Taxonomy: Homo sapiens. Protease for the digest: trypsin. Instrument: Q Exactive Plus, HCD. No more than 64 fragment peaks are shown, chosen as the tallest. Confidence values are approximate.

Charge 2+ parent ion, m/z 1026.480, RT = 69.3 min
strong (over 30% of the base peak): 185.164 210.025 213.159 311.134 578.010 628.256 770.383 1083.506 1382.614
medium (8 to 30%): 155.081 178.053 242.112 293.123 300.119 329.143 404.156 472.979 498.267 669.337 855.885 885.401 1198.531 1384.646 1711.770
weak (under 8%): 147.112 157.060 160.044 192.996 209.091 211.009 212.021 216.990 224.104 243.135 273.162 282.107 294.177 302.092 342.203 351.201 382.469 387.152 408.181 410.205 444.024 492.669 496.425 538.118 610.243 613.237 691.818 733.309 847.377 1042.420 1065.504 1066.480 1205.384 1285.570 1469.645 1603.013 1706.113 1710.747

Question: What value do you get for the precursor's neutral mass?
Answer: Evaluating 2 × (m/z − 1.00728) gives 2050.945 Da.

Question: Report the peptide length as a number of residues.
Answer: 20 residues long.

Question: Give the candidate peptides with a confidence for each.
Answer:
1. VLEPGSSPSDPTDTGNFGFK, very strong

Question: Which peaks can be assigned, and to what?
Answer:
ion	m/z
y10	1083.506
y13	1382.614
b2	213.159
a2	185.164
y7	770.383
y17^2+	855.885
int. PGSS	329.143
int. PGS	242.112
y6	669.337
int. PG	155.081
y4	498.267
y8	885.401
int. PSD	300.119
y11	1198.531
y3	351.201
y14	1469.645
y10-18	1065.504
y17	1710.747
y12	1285.570
y13^2+	691.818
y17-17^2+	847.377
y10-17	1066.480
b3	342.203
y1	147.112
int. SPSD	387.152
int. PGS-18	224.104
int. PSD-18	282.107
int. LE	243.135
y2	294.177

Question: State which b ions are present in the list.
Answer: b2 and b3.